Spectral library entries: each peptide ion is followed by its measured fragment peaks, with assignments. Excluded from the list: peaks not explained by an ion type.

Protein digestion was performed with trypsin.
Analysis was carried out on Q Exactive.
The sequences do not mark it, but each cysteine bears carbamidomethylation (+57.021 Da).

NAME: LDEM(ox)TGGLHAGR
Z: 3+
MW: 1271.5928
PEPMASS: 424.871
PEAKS
[158.092,9] [y1-NH3+]
[175.119,66] [y1+]
[201.123,64] [a2+]
[217.081,37] [internal DE-CO]
[220.622,27] [y4++]
[229.118,45] [b2+]
[232.140,43] [y2+]
[245.077,38] [internal DE]
[303.177,97] [y3+]
[334.187,27] [y7++]
[384.709,12] [y8++]
[440.236,100] [y4+]
[449.222,10] [y9-H2O++]
[513.744,9] [y10-H2O++]
[610.342,36] [y6+]
[667.364,98] [y7+]
[750.393,24] [y8-H2O+]
[768.412,88] [y8+]
[851.448,10] [y9-CH4SO+]
//
Confidence in the match: 0.99

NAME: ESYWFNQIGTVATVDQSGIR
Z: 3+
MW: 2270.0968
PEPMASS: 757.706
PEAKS
[159.078,9] [internal GT]
[159.092,63] [imm W]
[173.129,24] [internal TV-CO]
[175.119,34] [y1+]
[199.072,8] [b2-H2O+]
[201.124,10] [internal TV]
[217.082,9] [b2+]
[243.109,24] [internal NQ]
[262.119,8] [internal FN]
[350.149,8] [internal YW]
[362.135,20] [b3-H2O+]
[380.146,10] [b3+]
[432.261,21] [y4+]
[548.214,24] [b4-H2O+]
[560.315,60] [y5+]
[675.341,100] [y6+]
[774.412,40] [y7+]
[875.460,99] [y8+]
[928.484,21] [y9-H2O+]
[946.495,94] [y9+]
[1045.568,18] [y10+]
[1185.622,11] [y12-H2O+]
[1203.643,31] [y12+]
//
Confidence in the match: 0.99